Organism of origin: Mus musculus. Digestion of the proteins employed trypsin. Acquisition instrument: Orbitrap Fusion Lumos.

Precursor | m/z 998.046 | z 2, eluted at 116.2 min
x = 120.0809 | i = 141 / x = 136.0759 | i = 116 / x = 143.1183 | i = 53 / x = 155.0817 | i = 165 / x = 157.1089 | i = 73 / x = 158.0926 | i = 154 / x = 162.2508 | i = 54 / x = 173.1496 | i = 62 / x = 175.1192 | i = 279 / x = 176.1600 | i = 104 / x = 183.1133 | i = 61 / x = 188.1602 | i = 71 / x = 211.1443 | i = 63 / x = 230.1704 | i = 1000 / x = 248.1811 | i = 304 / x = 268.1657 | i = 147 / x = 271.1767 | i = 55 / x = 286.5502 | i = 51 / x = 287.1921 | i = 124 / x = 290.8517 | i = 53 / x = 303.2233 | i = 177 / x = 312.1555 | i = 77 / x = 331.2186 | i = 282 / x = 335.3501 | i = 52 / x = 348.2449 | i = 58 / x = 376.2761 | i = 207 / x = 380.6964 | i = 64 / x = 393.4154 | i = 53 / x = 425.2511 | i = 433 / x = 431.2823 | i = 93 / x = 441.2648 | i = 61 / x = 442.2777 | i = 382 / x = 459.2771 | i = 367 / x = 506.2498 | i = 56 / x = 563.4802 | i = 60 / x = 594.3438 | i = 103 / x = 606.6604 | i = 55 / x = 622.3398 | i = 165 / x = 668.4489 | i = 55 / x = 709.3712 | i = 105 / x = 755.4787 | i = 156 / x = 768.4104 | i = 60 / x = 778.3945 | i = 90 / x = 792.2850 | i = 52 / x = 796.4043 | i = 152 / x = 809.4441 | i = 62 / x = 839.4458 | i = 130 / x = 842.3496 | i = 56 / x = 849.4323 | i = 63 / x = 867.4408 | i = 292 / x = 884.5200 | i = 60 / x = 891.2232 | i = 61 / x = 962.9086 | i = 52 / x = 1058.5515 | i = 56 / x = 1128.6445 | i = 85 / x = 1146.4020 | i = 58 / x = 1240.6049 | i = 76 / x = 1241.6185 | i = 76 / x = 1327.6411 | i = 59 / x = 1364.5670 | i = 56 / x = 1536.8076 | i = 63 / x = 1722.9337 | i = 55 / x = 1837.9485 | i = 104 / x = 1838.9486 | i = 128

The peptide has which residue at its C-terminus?
R, arginine.

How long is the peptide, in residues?
Number of residues: 16.

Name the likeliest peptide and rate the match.
#1 (tmt)-TQYSSAMLESLLPGIR | 99%

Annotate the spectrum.
136.0759,Y immonium
155.0817,int. PG
157.1089,y_1-H2O
158.0926,y_1-NH3
175.1192,y_1
211.1443,int. LP
230.1704,intact tag
268.1657,int. LPG
271.1767,y_2-NH3
303.2233,a_1
331.2186,b_1
425.2511,y_4-NH3
431.2823,a_2
441.2648,b_2-H2O
442.2777,y_4
459.2771,b_2
594.3438,a_3
622.3398,b_3
668.4489,y_6
709.3712,b_4
755.4787,y_7
768.4104,a_5
778.3945,b_5-H2O
796.4043,b_5
839.4458,a_6
849.4323,b_6-H2O
867.4408,b_6
884.5200,y_8
1128.6445,y_10
1240.6049,b_9
1241.6185,b_9 13C
1327.6411,b_10
1536.8076,y_14

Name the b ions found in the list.
b1, b2, b3, b4, b5, b6, b9 and b10.